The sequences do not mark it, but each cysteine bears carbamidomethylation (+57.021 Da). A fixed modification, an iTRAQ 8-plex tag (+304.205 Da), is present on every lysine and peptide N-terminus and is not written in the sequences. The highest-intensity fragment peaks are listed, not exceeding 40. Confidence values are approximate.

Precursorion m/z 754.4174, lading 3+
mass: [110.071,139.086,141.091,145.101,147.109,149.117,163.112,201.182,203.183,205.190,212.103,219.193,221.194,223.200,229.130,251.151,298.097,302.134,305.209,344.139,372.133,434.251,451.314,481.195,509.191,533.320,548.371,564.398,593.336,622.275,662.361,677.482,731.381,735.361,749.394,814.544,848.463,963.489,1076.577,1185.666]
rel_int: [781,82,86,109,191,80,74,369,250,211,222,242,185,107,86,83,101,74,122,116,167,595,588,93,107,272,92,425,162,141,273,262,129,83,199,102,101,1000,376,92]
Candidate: EVESVDLPNCHLIK (secure, 99%)
PTMs: only the fixed ones
Matched intensity: 73%
Backbone bonds with an ion: 11 of 13
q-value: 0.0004
Residues the ladder does not order: P8-C10
Identified fragments:
  451.31 y1
  564.40 y2
  677.48 y3
  814.54 y4
  1185.67 y7
  593.34 y7²⁺
  434.25 b1
  533.32 b2
  662.36 b3
  749.39 b4
  848.46 b5
  963.49 b6
  1076.58 b7
  731.38 b4-H2O
  212.10 internal-PN
  251.15 internal-HL
  298.10 internal-CH
  302.13 internal-SVD
  372.13 internal-PNC
  509.19 internal-PNCH
  622.28 internal-PNCHL
  735.36 internal-PNCHLI
  110.07 Imm-H
  305.21 whole tag

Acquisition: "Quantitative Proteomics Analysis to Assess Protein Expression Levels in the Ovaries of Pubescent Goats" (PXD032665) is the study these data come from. Sampled organism(s): Capra hircus. Ovarian proteins extracted, trypsin digested, iTRAQ labelled and pooled; Easy-nLC 1200 C18 nano-LC (60 min gradient) coupled to Orbitrap Exploris 480, nano-ESI positive, data-dependent acquisition with HCD. Sample conditions: strain: Anhui white goat; material: ovary; itraq mix: prepubertal and pubertal ovaries. The peptides come from proteins digested with trypsin.